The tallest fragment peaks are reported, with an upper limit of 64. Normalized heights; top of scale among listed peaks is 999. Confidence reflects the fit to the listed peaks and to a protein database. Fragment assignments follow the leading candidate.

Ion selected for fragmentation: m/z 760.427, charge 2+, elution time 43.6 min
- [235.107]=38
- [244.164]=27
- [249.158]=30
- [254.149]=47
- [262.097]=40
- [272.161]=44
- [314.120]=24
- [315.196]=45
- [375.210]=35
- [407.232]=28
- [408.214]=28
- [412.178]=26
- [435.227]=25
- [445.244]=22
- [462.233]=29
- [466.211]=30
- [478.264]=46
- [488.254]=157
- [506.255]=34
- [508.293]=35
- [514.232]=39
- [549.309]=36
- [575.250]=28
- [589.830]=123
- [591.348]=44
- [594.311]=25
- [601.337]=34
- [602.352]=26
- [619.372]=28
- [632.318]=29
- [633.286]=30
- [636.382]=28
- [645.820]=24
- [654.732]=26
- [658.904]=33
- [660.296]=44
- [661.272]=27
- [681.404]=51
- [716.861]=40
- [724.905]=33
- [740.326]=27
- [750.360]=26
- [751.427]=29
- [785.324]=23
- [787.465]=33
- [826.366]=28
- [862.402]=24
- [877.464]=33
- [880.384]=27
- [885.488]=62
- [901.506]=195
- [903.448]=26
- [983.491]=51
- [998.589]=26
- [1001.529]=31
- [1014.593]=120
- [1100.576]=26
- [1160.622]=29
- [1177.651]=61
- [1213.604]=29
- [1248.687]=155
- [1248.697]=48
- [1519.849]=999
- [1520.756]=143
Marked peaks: 787.465 y7, 901.506 y8 +N, 1014.593 y9 +L, 1177.651 y10 +Y, 1248.697 y11 +A, 724.905 y13++ +SI, 272.161 b3 +ASI, 506.255 b5 +AY, 1160.622 y10-NH3, 254.149 b3-H2O, 488.254 b5-H2O, 601.337 b6-H2O, 244.164 a3, 478.264 a5, 751.427 p-H2O++, 1519.849 p, 462.233 internal-AYLN
Proposed peptide: ASIAYLNNEGVIKK (99%)
Intensity explained: 52% | Precursor neutral mass: 1518.839 Da

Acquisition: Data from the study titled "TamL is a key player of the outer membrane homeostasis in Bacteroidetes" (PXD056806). The sample analysed here came from Flavobacterium johnsoniae. Recorded for this sample: medium: CYE medium. enzyme=trypsin. Mass spectrometer: timsTOF Pro.